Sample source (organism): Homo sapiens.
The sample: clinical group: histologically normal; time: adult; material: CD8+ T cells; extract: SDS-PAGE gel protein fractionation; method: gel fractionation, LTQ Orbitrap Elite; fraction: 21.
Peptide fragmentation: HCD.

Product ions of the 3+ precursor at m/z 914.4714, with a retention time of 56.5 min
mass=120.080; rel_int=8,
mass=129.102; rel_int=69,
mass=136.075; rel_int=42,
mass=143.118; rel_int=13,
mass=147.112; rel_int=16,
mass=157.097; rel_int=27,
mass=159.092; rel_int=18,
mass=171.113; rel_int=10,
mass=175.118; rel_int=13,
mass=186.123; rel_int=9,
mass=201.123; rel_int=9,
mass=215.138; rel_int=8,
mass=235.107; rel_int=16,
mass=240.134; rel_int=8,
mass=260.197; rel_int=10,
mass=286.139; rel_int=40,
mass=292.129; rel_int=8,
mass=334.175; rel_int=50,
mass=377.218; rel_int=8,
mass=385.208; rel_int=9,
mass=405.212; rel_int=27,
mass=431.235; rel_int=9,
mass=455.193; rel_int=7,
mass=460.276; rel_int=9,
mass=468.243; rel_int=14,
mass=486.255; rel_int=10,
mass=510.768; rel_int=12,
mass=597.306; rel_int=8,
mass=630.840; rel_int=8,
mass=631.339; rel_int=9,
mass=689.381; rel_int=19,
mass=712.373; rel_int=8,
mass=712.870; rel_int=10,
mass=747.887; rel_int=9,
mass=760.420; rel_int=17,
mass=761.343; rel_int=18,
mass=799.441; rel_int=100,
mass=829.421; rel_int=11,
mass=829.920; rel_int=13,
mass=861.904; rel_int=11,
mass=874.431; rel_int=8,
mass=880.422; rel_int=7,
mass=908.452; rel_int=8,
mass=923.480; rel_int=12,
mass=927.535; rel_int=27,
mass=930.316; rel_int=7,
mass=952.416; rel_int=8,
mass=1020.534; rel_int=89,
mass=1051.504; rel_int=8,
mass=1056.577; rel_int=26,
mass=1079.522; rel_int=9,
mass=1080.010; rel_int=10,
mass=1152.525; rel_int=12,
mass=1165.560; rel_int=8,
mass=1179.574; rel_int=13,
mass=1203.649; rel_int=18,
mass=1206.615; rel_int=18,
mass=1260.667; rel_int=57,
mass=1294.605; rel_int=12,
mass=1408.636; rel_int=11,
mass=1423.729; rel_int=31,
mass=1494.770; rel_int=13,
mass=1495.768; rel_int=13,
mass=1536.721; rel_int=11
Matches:
* N(deam)LSESLLRGIYAYGFEKPSAIQQR (confidence 55%)
* NLSESLLRGIYAYGFEKPSAIQQR with an M+1 precursor (confidence 35%)
Protein's organism: Homo sapiens
Peak identities under the best match:
F immonium 120.080
Y immonium 136.075
internal GI-CO 143.118
internal GI 171.113
y1 175.118
a2 201.123
internal YA 235.107
internal AYG 292.129
internal GIY 334.175
internal FEK 405.212
y3 431.235
internal YAYG 455.193
b9^2+ 486.255
y11^2+ 630.840
y11^2+ 13C 631.339
y12^2+ 712.373
y12^2+ 13C 712.870
y13^2+ 747.887
y7 799.441
y14^2+ 829.421
y14^2+ 13C 829.920
y8 927.535
b18^2+ 1020.534
y9 1056.577
y10 1203.649
y11 1260.667
y12 1423.729
y13 1494.770
y13 13C 1495.768